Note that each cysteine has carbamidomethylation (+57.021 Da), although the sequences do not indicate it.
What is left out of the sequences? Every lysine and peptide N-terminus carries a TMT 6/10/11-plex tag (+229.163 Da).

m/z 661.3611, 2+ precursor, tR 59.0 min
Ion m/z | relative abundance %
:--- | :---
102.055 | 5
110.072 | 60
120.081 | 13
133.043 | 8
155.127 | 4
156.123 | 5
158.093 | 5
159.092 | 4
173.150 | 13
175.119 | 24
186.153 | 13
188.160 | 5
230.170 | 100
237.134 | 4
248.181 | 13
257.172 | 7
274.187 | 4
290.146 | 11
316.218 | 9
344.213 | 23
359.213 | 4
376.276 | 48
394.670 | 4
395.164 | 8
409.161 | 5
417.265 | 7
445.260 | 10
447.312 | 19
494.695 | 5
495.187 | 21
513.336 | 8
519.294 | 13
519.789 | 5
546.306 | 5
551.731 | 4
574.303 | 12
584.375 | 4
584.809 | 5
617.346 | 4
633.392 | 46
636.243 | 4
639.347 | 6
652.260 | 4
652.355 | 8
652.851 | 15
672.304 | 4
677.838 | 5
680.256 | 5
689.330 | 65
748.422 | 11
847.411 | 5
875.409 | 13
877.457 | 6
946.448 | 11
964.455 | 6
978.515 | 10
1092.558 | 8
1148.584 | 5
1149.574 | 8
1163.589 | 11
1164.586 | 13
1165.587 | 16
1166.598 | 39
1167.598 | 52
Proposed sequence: NTEDWAK 0.99
PTMs: only the fixed ones; Molecular formula: C53[13C]8H94N12[15N]2O18; Calculated mass: 1320.7080 Da; Mass error: -0.2 ppm; Bond coverage: 6 of 6; Precursor neutral mass: 1320.708 Da; Residues the ladder does not order: none
Peak labels: 230.17 is tag ion | 689.33 is b4+ | 376.28 is y1+ | 633.39 is y3+ | 344.21 is b1+ | 447.31 is y2+ | 652.85 is precursor-NH3++ | 875.41 is b5+ | 574.30 is b3+ | 946.45 is b6+ | 748.42 is y4+ | 445.26 is b2+ | 978.52 is y6+ | 316.22 is a1+ | 652.36 is precursor-H2O++ | 417.27 is a2+ | 877.46 is y5+ | 847.41 is a5+ | 102.06 is imm. E | 546.31 is a3+ | 159.09 is imm. W | 672.30 is b4-NH3+

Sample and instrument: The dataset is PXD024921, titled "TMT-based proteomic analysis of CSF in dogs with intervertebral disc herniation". Biological source: Canis lupus familiaris. The sample: material: cerebrospinal fluid; multiplexed groups: intervertebral disc herniation and healthy control, with pooled internal standard. Proteolysis was carried out with trypsin. Instrument for these spectra: Q Exactive Plus.